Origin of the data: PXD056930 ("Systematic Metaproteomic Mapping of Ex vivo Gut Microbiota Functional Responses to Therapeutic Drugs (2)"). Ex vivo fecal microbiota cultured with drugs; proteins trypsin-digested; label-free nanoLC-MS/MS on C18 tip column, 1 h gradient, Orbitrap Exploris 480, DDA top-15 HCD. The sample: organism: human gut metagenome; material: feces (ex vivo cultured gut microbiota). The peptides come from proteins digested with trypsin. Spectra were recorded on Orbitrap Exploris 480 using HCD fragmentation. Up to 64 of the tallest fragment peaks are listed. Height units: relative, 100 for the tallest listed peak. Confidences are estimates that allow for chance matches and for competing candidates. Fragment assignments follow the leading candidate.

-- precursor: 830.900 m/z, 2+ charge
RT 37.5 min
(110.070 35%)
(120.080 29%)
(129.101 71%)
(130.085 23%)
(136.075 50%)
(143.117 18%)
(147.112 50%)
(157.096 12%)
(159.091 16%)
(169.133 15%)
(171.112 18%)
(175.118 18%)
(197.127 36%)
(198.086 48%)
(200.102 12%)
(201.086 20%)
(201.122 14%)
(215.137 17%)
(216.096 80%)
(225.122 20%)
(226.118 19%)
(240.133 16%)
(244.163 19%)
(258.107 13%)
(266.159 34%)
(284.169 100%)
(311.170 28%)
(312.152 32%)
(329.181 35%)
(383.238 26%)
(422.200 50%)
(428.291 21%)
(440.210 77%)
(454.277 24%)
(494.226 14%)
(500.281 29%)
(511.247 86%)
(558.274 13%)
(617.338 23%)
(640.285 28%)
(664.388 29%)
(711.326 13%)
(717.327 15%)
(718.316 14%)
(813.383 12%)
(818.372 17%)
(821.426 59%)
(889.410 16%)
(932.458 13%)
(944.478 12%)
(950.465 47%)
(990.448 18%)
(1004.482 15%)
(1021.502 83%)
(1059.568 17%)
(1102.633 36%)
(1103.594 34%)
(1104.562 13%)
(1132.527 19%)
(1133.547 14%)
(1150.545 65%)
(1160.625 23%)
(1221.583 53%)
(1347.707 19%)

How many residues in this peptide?
A total of 15 residues.

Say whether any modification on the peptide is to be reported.
Yes, list cyclisation to pyroglutamate on the N-terminus.

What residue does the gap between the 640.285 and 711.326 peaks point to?
With a residue mass of 71.037, alanine (A) matches the gap of 71.041.

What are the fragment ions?
147.112 -> y1 +K | 284.169 -> y2 +H | 383.238 -> y3 +V | 454.277 -> y4 +A | 617.338 -> y5 +Y | 821.426 -> y7 +GF | 950.465 -> y8 +E | 1021.502 -> y9 +A | 1150.545 -> y10 +E | 1221.583 -> y11 +A | 225.122 -> b2 +[Gln->pyro-Glu]-QL | 312.152 -> b3 +S | 440.210 -> b4 +Q | 511.247 -> b5 +A | 640.285 -> b6 +E | 711.326 -> b7 +A | 129.101 -> y1-H2O | 130.085 -> y1-NH3 | 266.159 -> y2-H2O | 932.458 -> y8-H2O | 1004.482 -> y9-NH3 | 1132.527 -> y10-H2O | 422.200 -> b4-H2O | 494.226 -> b5-NH3 | 197.127 -> a2 | 143.117 -> internal AV-CO | 171.112 -> internal AV | 198.086 -> internal SQ-H2O | 200.102 -> internal QA | 201.086 -> internal AE | 201.122 -> internal LS | 216.096 -> internal SQ | 258.107 -> internal AEG | 311.170 -> internal LSQ-H2O | 329.181 -> internal LSQ | 110.070 -> H immonium | 120.080 -> F immonium | 136.075 -> Y immonium

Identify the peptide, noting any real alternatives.
  [Gln->pyro-Glu]-QLSQAEAEGFYAVHK (prob. 99%)

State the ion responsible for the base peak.
m/z 284.169 is y2: the last 2 residues (HK), charge 1+.

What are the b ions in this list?
b2, b3, b4, b5, b6 and b7.

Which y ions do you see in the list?
y1, y2, y3, y4, y5, y7, y8, y9, y10 and y11.

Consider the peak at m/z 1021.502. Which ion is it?
The ion observed at m/z 1021.502 is y9. It represents the last 9 residues (AEGFYAVHK), charge 1+.